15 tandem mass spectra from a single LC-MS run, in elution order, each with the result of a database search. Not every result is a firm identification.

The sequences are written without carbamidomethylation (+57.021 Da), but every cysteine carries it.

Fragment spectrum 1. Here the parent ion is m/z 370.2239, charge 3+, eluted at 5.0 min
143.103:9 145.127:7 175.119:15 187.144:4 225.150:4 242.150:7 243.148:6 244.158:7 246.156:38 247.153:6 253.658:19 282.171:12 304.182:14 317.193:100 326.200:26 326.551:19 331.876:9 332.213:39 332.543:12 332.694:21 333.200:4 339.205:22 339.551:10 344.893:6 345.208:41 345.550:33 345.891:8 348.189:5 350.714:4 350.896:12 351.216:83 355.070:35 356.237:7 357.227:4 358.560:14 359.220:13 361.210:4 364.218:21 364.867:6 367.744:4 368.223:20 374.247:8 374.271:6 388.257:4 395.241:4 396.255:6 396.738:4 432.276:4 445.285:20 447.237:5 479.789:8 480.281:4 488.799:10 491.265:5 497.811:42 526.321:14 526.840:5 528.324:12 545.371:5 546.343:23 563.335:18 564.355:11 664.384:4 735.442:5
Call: no peptide assigned

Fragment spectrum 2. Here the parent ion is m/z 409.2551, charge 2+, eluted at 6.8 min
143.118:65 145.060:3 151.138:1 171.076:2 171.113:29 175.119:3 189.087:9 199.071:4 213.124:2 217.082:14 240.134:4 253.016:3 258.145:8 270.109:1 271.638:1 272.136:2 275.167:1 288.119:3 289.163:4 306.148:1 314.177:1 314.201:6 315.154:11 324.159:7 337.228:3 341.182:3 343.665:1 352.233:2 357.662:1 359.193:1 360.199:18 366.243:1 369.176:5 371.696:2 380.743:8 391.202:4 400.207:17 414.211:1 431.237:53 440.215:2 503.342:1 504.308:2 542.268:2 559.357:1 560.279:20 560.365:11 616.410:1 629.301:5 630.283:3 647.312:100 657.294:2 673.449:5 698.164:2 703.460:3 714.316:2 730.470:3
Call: SGITRKR
Probability: 0.35
Lower-ranked matches: SGLK(+4.03)NYK(+4.03) [0.25]
Annotated peaks for the first candidate:
143.118 65 none
145.060 3 b2
151.138 1 none
171.076 2 none
171.113 29 none
175.119 3 y1
189.087 9 none
199.071 4 none
213.124 2 none
217.082 14 none
240.134 4 b3-H2O
253.016 3 none
258.145 8 b3
270.109 1 none
271.638 1 none
272.136 2 none
275.167 1 none
288.119 3 none
289.163 4 none
306.148 1 none
314.177 1 none
314.201 6 none
315.154 11 none
324.159 7 none
337.228 3 y5^2+
341.182 3 b4-H2O
343.665 1 none
352.233 2 none
357.662 1 none
359.193 1 b4
360.199 18 none
366.243 1 none
369.176 5 none
371.696 2 none
380.743 8 none
391.202 4 none
400.207 17 none
414.211 1 none
431.237 53 none
440.215 2 none
503.342 1 none
504.308 2 none
542.268 2 none
559.357 1 none
560.279 20 none
560.365 11 y4
616.410 1 none
629.301 5 none
630.283 3 none
647.312 100 none
657.294 2 none
673.449 5 y5
698.164 2 none
703.460 3 none
714.316 2 none
730.470 3 y6

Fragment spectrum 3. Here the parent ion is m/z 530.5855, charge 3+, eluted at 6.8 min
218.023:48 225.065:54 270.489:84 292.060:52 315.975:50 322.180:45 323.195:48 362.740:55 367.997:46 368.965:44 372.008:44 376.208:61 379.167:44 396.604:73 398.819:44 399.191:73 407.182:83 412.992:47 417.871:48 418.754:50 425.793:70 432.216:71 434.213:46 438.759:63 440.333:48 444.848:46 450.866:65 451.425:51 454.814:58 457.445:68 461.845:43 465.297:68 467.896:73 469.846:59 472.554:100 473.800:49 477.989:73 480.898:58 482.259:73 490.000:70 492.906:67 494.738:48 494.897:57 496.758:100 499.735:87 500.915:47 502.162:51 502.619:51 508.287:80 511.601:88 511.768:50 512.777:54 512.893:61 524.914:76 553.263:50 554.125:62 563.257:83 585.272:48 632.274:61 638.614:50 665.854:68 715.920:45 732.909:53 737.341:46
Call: none found

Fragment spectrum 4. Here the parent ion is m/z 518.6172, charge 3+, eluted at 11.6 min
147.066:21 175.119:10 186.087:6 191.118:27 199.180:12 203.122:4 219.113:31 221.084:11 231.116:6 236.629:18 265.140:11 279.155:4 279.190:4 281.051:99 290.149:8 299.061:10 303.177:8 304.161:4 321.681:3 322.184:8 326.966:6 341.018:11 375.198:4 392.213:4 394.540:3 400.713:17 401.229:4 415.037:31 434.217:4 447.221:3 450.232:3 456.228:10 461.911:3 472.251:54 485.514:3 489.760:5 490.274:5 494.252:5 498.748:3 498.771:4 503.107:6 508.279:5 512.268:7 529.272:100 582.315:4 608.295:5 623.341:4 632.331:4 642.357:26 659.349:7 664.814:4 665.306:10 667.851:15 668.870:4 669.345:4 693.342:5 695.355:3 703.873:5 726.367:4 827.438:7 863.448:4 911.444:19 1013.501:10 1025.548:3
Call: no confident match

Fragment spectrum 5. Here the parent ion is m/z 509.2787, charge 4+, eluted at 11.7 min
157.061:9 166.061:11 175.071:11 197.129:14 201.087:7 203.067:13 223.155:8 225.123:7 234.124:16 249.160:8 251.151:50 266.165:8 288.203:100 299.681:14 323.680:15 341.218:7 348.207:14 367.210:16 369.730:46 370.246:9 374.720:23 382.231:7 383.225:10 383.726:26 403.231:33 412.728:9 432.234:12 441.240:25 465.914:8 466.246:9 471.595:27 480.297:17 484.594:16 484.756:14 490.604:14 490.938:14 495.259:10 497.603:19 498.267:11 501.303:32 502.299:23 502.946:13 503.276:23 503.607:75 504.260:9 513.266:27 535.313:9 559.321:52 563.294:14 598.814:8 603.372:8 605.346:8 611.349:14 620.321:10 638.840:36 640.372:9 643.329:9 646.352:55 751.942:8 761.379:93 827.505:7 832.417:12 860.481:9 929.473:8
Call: not identified

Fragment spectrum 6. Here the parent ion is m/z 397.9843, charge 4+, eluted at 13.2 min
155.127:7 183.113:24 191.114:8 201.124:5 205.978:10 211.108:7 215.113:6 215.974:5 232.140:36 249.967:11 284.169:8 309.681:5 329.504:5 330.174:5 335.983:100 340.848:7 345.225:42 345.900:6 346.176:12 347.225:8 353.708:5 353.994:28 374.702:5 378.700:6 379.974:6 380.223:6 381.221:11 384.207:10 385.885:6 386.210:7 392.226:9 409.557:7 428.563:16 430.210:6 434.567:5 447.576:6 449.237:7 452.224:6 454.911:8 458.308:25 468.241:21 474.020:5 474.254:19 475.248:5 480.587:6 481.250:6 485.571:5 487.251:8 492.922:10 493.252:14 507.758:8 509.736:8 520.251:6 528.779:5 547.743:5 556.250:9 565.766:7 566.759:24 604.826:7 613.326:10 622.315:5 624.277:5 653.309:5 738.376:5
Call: no peptide assigned

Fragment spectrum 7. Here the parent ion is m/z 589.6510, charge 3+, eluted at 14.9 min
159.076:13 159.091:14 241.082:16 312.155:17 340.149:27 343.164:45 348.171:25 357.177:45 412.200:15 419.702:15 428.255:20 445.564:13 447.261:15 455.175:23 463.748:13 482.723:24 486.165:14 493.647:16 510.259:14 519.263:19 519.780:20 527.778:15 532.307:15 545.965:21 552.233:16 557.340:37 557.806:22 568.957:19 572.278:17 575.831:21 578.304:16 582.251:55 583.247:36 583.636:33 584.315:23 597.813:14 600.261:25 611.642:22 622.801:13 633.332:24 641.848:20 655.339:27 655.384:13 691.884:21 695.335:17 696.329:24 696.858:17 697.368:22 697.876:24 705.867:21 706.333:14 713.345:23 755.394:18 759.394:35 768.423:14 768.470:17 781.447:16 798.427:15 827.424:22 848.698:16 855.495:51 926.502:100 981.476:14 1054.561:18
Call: VLEAQANTGGIIDTATGK(+8.01)
Probability: 0.20
Lower-ranked matches: LMAGASPTRTHQLLDR [0.10]
More than one sequence is compatible with the scan.
Annotated peaks for the first candidate:
159.076 13 none
159.091 14 none
241.082 16 none
312.155 17 none
340.149 27 none
343.164 45 none
348.171 25 none
357.177 45 none
412.200 15 none
419.702 15 none
428.255 20 none
445.564 13 none
447.261 15 none
455.175 23 none
463.748 13 none
482.723 24 none
486.165 14 none
493.647 16 none
510.259 14 none
519.263 19 none
519.780 20 none
527.778 15 none
532.307 15 none
545.965 21 none
552.233 16 none
557.340 37 none
557.806 22 none
568.957 19 none
572.278 17 none
575.831 21 none
578.304 16 y12^2+
582.251 55 none
583.247 36 none
583.636 33 precursor-H2O^3+
584.315 23 none
597.813 14 none
600.261 25 none
611.642 22 none
622.801 13 none
633.332 24 none
641.848 20 none
655.339 27 none
655.384 13 none
691.884 21 none
695.335 17 none
696.329 24 none
696.858 17 none
697.368 22 none
697.876 24 none
705.867 21 none
706.333 14 none
713.345 23 none
755.394 18 none
759.394 35 none
768.423 14 none
768.470 17 none
781.447 16 none
798.427 15 none
827.424 22 b8
848.698 16 none
855.495 51 none
926.502 100 none
981.476 14 none
1054.561 18 b11

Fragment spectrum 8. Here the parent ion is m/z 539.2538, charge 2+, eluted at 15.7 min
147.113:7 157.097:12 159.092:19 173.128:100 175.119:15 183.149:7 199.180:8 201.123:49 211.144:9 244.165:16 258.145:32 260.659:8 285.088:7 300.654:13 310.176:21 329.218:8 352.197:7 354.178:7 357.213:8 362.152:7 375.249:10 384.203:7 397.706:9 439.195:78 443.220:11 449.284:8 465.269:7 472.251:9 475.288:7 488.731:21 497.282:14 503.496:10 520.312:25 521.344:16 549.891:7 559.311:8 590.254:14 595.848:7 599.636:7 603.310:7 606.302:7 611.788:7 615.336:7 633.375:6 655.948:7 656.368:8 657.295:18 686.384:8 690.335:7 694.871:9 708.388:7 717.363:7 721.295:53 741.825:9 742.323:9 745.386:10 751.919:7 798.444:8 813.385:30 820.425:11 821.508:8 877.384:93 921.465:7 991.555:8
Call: TVGVMM(+15.99)MHR
Probability: 0.90
Lower-ranked matches: TVGVMMM(+15.99)HR [0.10]
Too few site-determining ions to place the modification firmly.
Calculated monoisotopic mass: 1076.4929 Da; Error: +0.1 ppm; Organism: Homo sapiens; Order not fixed by the main ion series: M7-H8
Annotated peaks for the first candidate:
147.113 7 none
157.097 12 internal VG
159.092 19 none
173.128 100 a2
175.119 15 y1
183.149 7 none
199.180 8 none
201.123 49 b2
211.144 9 none
244.165 16 none
258.145 32 b3
260.659 8 none
285.088 7 none
300.654 13 none
310.176 21 none
329.218 8 a4
352.197 7 none
354.178 7 none
357.213 8 b4
362.152 7 none
375.249 10 none
384.203 7 none
397.706 9 none
439.195 78 y7^2+
443.220 11 y3
449.284 8 none
465.269 7 none
472.251 9 none
475.288 7 none
488.731 21 y8^2+
497.282 14 none
503.496 10 none
520.312 25 none
521.344 16 none
549.891 7 none
559.311 8 none
590.254 14 y4
595.848 7 none
599.636 7 none
603.310 7 none
606.302 7 none
611.788 7 none
615.336 7 none
633.375 6 none
655.948 7 none
656.368 8 none
657.295 18 y5-CH4SO
686.384 8 none
690.335 7 none
694.871 9 none
708.388 7 none
717.363 7 none
721.295 53 y5
741.825 9 none
742.323 9 none
745.386 10 none
751.919 7 none
798.444 8 none
813.385 30 y7-CH4SO
820.425 11 none
821.508 8 none
877.384 93 y7
921.465 7 none
991.555 8 none

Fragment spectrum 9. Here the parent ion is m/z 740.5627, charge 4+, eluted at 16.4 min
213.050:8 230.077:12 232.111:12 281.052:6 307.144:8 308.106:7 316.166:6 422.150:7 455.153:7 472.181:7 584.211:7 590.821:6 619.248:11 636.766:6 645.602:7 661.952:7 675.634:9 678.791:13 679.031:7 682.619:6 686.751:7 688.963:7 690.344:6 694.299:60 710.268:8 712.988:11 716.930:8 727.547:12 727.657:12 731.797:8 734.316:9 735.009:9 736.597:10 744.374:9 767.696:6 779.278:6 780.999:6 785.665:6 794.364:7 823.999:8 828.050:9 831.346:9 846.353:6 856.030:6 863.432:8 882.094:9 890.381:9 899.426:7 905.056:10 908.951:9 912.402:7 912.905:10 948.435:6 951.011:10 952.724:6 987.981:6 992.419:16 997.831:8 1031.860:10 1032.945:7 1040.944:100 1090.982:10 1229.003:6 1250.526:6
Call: DNQNFCVPCYEK(+114.04)QHAMQCVQCK with an M+1 precursor
Probability: 0.90
Calculated monoisotopic mass: 2957.2136 Da; Organism: Homo sapiens; Order not fixed by the main ion series: D1-N2, Q3-N4, Y10-H14, A15-Q17, C18-Q20, C21-K22
Annotated peaks:
213.050 8 b2-NH3
230.077 12 b2
232.111 12 none
281.052 6 none
307.144 8 y2
308.106 7 internal FC
316.166 6 none
422.150 7 internal NFC
455.153 7 b4-NH3
472.181 7 b4
584.211 7 none
590.821 6 none
619.248 11 b5
636.766 6 y10-NH3^2+
645.602 7 b14^3+
661.952 7 y14^3+
675.634 9 none
678.791 13 none
679.031 7 none
682.619 6 none
686.751 7 none
688.963 7 none
690.344 6 none
694.299 60 y5
710.268 8 none
712.988 11 none
716.930 8 none
727.547 12 none
727.657 12 none
731.797 8 none
734.316 9 none
735.009 9 none
736.597 10 none
744.374 9 none
767.696 6 none
779.278 6 b6
780.999 6 none
785.665 6 none
794.364 7 none
823.999 8 none
828.050 9 none
831.346 9 none
846.353 6 none
856.030 6 none
863.432 8 none
882.094 9 none
890.381 9 none
899.426 7 none
905.056 10 none
908.951 9 none
912.402 7 y13^2+
912.905 10 y13^2+ iso1
948.435 6 none
951.011 10 none
952.724 6 none
987.981 6 none
992.419 16 y14^2+
997.831 8 none
1031.860 10 none
1032.945 7 none
1040.944 100 y15^2+
1090.982 10 none
1229.003 6 none
1250.526 6 none

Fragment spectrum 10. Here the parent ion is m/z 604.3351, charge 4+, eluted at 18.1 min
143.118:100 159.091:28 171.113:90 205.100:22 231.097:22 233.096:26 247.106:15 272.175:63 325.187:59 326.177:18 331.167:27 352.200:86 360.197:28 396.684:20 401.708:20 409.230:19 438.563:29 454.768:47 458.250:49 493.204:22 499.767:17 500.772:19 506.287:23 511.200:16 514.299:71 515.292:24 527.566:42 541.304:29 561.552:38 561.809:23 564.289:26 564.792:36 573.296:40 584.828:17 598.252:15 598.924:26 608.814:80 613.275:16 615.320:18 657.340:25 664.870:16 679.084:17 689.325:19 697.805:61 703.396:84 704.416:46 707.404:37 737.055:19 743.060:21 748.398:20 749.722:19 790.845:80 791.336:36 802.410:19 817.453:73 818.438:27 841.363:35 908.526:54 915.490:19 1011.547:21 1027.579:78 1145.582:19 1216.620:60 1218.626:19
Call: no peptide assigned

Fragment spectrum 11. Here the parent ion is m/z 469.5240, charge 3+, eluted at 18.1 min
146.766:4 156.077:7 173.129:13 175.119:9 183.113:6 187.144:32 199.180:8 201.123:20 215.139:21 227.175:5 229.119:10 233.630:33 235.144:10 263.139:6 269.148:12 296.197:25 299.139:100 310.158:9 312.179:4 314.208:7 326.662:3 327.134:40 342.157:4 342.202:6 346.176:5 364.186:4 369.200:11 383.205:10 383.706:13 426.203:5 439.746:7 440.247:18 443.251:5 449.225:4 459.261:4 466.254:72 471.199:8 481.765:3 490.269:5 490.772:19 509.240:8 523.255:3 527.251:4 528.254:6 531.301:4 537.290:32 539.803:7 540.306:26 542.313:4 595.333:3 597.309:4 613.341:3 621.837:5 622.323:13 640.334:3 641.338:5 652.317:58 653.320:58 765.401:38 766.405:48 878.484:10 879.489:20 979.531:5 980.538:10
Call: CTCDDSPGLESR(+10.01)
Probability: 0.50
Annotated peaks:
146.766 4 none
156.077 7 none
173.129 13 none
175.119 9 none
183.113 6 none
187.144 32 none
199.180 8 none
201.123 20 none
215.139 21 none
227.175 5 none
229.119 10 none
233.630 33 none
235.144 10 none
263.139 6 none
269.148 12 none
296.197 25 none
299.139 100 none
310.158 9 none
312.179 4 none
314.208 7 none
326.662 3 none
327.134 40 none
342.157 4 none
342.202 6 none
346.176 5 none
364.186 4 none
369.200 11 y7-H2O^2+
383.205 10 none
383.706 13 none
426.203 5 none
439.746 7 none
440.247 18 none
443.251 5 none
449.225 4 none
459.261 4 none
466.254 72 none
471.199 8 none
481.765 3 none
490.269 5 none
490.772 19 none
509.240 8 none
523.255 3 none
527.251 4 none
528.254 6 none
531.301 4 none
537.290 32 none
539.803 7 none
540.306 26 none
542.313 4 none
595.333 3 none
597.309 4 none
613.341 3 none
621.837 5 none
622.323 13 none
640.334 3 none
641.338 5 none
652.317 58 none
653.320 58 none
765.401 38 none
766.405 48 none
878.484 10 none
879.489 20 none
979.531 5 none
980.538 10 none

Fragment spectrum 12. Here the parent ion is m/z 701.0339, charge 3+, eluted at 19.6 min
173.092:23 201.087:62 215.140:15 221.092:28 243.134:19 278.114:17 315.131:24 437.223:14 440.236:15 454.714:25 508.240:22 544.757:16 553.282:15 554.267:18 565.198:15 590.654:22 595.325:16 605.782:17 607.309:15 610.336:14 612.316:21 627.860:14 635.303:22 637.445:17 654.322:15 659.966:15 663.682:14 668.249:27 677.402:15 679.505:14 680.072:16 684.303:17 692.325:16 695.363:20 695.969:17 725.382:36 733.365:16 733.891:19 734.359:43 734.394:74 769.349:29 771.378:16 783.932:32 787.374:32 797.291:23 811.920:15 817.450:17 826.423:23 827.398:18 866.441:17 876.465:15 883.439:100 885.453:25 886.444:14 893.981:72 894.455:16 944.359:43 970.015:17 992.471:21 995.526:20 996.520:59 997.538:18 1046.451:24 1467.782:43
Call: no reliable match

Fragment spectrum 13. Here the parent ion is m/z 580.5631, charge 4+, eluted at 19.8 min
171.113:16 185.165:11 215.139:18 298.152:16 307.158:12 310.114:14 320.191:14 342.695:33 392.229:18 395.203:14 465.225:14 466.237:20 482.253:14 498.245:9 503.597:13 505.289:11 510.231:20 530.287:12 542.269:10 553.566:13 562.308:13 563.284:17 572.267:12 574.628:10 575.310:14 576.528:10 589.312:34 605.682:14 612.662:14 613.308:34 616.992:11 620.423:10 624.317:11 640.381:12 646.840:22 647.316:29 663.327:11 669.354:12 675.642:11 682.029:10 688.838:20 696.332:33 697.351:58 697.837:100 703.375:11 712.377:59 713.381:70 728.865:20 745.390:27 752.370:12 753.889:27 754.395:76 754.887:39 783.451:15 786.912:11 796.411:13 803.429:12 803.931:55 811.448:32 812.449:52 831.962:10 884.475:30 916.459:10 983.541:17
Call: not identified

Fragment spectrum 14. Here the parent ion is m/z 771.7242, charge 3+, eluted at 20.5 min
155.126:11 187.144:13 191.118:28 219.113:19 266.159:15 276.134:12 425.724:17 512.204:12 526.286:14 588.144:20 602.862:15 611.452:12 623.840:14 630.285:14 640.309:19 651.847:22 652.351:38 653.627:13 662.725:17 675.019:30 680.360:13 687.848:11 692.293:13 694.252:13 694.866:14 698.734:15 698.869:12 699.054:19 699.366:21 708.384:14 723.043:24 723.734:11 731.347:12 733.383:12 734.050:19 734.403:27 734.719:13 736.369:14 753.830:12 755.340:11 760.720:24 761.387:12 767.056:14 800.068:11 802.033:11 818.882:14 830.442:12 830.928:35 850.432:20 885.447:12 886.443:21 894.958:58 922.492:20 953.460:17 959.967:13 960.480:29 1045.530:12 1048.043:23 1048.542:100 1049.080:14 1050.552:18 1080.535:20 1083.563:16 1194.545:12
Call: unassigned

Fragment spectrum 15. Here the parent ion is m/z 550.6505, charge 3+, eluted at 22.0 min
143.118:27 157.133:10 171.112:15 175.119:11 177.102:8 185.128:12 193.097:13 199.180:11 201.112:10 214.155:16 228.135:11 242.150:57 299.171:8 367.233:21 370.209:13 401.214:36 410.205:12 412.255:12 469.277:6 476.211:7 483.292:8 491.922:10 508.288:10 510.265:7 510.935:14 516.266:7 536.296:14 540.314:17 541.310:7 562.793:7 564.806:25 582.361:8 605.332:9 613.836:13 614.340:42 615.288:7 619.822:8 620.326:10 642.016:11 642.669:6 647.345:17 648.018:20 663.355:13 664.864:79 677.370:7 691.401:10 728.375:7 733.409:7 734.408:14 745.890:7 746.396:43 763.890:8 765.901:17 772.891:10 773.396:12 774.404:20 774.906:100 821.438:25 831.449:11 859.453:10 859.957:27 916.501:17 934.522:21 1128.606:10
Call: AGVALAPGPSGR(+10.01)R(+10.01)PSAR(+10.01)
Probability: 0.45
Annotated peaks:
143.118 27 none
157.133 10 none
171.112 15 none
175.119 11 none
177.102 8 none
185.128 12 y1
193.097 13 none
199.180 11 none
201.112 10 none
214.155 16 none
228.135 11 b3
242.150 57 none
299.171 8 b4
367.233 21 none
370.209 13 none
401.214 36 none
410.205 12 none
412.255 12 b5
469.277 6 none
476.211 7 none
483.292 8 b6
491.922 10 none
508.288 10 none
510.265 7 none
510.935 14 none
516.266 7 none
536.296 14 none
540.314 17 none
541.310 7 none
562.793 7 none
564.806 25 none
582.361 8 none
605.332 9 none
613.836 13 none
614.340 42 none
615.288 7 none
619.822 8 none
620.326 10 none
642.016 11 none
642.669 6 none
647.345 17 none
648.018 20 none
663.355 13 none
664.864 79 none
677.370 7 none
691.401 10 none
728.375 7 none
733.409 7 b16^2+
734.408 14 b9
745.890 7 none
746.396 43 none
763.890 8 none
765.901 17 none
772.891 10 none
773.396 12 none
774.404 20 none
774.906 100 none
821.438 25 b10
831.449 11 none
859.453 10 none
859.957 27 none
916.501 17 none
934.522 21 none
1128.606 10 none

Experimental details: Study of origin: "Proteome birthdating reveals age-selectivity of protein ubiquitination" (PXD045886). This sample is of Homo sapiens origin. Recorded for this sample: treatment: vehicle (DMSO). The enzyme used for digestion was trypsin. The instrument in this experiment was Orbitrap Fusion Lumos; ions were fragmented by HCD.